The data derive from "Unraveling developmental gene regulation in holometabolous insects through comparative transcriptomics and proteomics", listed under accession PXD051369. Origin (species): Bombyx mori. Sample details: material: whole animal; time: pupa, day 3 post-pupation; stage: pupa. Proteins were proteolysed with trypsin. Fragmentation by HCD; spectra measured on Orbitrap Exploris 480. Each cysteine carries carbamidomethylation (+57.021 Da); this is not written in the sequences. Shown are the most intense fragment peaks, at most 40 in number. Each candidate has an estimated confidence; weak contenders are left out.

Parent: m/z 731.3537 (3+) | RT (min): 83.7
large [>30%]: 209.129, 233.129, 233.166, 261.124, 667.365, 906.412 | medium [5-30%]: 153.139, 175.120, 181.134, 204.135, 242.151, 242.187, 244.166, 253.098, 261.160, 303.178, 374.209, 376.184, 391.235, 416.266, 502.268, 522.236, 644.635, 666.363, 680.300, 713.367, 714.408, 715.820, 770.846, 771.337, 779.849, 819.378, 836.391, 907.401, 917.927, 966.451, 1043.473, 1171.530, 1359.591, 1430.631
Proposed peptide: FLPYLQAGMQHSCQDLGAR
Confidence in the match: 99%
Lower-ranked matches: none in contention
Chemical formula: C95H146N28O28S2
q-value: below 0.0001
Source protein: Inosine-5'-monophosphate dehydrogenase (A0A8R1WKZ1)
Protein's organism: Bombyx mori
Order taken from the database: F1-L2, G8-M9, C13-D15, G17-A18
Explained peaks: 233.13 int(PY-CO), 261.12 int(PY), 233.17 a(2), 906.41 y(8), 836.39 y(15)²⁺, 771.34 y(14)-NH3²⁺, 416.27 y(4), 1043.47 y(9), 715.82 y(13)²⁺, 175.12 y(1), 966.45 y(17)²⁺, 917.93 y(16)²⁺, 374.21 int(LPY), 680.30 y(12)²⁺, 819.38 y(7), 303.18 y(3), 1359.59 y(12), 770.85 y(14)-H2O²⁺, 261.16 b(2), 779.85 y(14)²⁺, 1430.63 y(13), 1171.53 y(10), 502.27 int(PYLQ), 522.24 y(9)²⁺, 644.64 y(17)³⁺, 242.15 int(LQ)